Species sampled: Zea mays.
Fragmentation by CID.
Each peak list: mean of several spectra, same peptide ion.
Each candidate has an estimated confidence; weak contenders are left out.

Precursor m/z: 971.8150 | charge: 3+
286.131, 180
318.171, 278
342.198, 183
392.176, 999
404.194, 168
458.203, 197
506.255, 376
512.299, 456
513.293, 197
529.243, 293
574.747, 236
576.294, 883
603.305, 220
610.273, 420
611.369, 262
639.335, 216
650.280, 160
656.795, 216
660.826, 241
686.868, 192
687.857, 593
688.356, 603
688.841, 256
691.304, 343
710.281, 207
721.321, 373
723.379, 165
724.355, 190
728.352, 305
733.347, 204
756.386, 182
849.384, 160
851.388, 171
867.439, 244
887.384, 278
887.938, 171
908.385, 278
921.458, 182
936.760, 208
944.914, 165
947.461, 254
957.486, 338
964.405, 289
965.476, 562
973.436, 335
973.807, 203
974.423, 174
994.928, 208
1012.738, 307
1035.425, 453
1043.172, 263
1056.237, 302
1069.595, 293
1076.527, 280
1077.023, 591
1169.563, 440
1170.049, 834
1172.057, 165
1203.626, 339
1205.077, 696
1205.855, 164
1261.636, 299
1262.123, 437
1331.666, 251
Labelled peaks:
mz,ion
318.171,y(3)
610.273,y(5)
965.476,y(8)
639.335,y(11)²⁺
687.857,y(12)²⁺
1076.527,y(19)²⁺
1169.563,y(21)²⁺
1205.077,y(22)²⁺
1261.636,y(23)²⁺
392.176,b(3)
576.294,b(5)
849.384,b(8)
947.461,y(8)-H2O
688.356,y(12)²⁺ 13C
1077.023,y(19)²⁺ 13C
1170.049,y(21)²⁺ 13C
1262.123,y(23)²⁺ 13C
Proposed sequence: DLYIAGESYAGHYVPQLAELIYEGNK, probability 90%
PTMs: none; Matched intensity: 42%; Bonds covered: 10 of 25; Residues whose order the peaks leave open: D1-Y3, G6-E7, Y9-V14, Q16-A18, E19-I21, Y22-E23, G24-K26